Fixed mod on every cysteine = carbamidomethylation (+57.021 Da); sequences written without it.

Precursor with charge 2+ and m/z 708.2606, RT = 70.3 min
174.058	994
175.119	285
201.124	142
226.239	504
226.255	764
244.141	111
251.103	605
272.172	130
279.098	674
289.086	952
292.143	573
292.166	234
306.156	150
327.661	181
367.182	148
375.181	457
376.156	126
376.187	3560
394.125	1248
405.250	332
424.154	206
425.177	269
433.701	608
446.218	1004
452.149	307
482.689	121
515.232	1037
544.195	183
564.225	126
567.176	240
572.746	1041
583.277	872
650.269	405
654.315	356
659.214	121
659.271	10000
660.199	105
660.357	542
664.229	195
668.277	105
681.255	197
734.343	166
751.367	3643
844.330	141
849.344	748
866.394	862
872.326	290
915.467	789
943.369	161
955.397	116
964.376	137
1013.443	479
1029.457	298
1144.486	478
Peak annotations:
ion	m/z
y(1) +R	175.12
y(4) +AMS[Phospho]	544.20
y(5) +H	681.26
y(7) +PA	849.34
y(7)(2+)	425.18
y(8) +D	964.38
y(8)(2+)	482.69
y(9)(2+) +Y	564.23
b(1) +[Acetyl]-M	174.06
b(2) +D	289.09
b(3) +Y	452.15
b(4) +D	567.18
b(5) +P	664.23
b(7) +AH	872.33
b(8) +A	943.37
y(2)-98	244.14
y(3)-98	375.18
y(4)-98	446.22
y(5)-98	583.28
y(5)-98(2+)	292.14
y(6)-98	654.32
y(6)-98(2+)	327.66
y(7)-98	751.37
y(7)-98(2+)	376.19
y(8)-98	866.39
y(8)-98(2+)	433.70
y(9)-98	1029.46
y(9)-98(2+)	515.23
y(10)-98	1144.49
y(10)-98(2+)	572.75
a(3)	424.15
a(7)	844.33
parent-98(2+)	659.27
int. DY-28	251.10
int. DY	279.10
int. PAH	306.16
int. DYD	394.13
First choice: [Acetyl]-MDYDPAHAMS[Phospho]R (prob. 99%)
Molecular formula: C55H83N16O22PS2
Theoretical neutral mass: 1414.5047 Da
Error: +1.4 ppm
Intensity explained: 86%
Backbone bonds with an ion: 9 of 10
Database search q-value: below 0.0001
Measured neutral mass: 1414.507 Da
Residues the ladder does not order: M9-S10

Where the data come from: The sample is from Arabidopsis thaliana. The study tracks how the Arabidopsis phosphoproteome responds to abscisic acid over time in shoots and roots. Two-week-old wild-type Col-0 seedlings were treated with 50 µM ABA for 0, 15, 30 and 90 min, with three independent biological replicates per condition. Sample details: strain: Col-0; genotype: wild type; material: root; treatment: abscisic acid (ABA); dose: 50 µM; time: 0 min; extract: phosphopeptide enrichment (HAMMOC). Protein digestion was performed with trypsin. Instrument used: Q Exactive. Fragmentation used: HCD.